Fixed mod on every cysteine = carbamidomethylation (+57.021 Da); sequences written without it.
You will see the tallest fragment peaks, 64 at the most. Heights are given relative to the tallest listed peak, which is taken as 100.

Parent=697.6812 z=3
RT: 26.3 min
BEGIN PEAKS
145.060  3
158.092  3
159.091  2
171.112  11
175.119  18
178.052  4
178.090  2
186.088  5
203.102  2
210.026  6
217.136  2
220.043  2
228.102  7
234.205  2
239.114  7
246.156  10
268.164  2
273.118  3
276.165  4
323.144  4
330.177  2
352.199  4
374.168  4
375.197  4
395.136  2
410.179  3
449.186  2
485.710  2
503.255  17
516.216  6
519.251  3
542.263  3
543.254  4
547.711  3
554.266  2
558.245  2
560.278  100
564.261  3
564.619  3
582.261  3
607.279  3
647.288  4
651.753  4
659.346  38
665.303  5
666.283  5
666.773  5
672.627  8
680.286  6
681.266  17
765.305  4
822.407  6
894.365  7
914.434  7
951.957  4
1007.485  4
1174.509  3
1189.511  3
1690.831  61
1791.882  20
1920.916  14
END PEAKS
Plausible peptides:
1. GLETPLRPPVHEMDNETR (99%)
Modified residues: none
Formula: C88H143N27O30S
Monoisotopic mass: 2090.0215 Da
Precursor mass error: +0.1 ppm
Share of listed intensity explained: 50%
Bonds covered: 8 of 17
Precursor neutral mass: 2090.022 Da
Residues whose order the peaks leave open: G1-L2, P5-V10, E12-D14, N15-E16
Peaks accounted for:
158.092 y1-NH3
171.112 b2
175.119 y1
276.165 y2
516.216 y8^2
519.251 y4
560.278 int PPVHE
894.365 y7
951.957 y16-H2O^2
1690.831 y14
1791.882 y15
1920.916 y16

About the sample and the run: Tagged SARS-CoV-2 proteins expressed in human cells, affinity purified with interacting host proteins, digested and analysed by LC-MS/MS on a Q Exactive Plus; results processed with MaxQuant. The digesting enzyme was trypsin. The mass spectrometer used for acquisition was Q Exactive Plus.